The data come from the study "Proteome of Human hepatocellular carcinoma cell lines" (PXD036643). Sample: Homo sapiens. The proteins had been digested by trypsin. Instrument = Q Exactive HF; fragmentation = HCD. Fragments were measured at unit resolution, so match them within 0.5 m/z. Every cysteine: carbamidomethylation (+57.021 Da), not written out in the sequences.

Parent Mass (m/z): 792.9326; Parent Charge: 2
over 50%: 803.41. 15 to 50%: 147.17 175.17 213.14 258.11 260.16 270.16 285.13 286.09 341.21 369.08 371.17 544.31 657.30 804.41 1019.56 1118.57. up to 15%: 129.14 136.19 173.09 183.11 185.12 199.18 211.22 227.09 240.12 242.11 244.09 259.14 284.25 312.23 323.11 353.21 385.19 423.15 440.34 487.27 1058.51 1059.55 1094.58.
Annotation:
y1 +K: 147.17
y2 +L: 260.16
y4 +NL: 487.27
y5 +G: 544.31
y6 +L: 657.30
y10: 1058.51
b3 +LN(+0.98)G: 286.09
y1-H2O: 129.14
y2-H2O: 242.11
a3: 258.11
a4: 371.17
Proposed sequence: LN(+0.98)GLQDSAQLGNLLK [0.80]; or LNGLQDSAQ(+0.98)LGNLLK [0.05]; or LNGLQ(+0.98)DSAQLGNLLK [0.05]
Species: Homo sapiens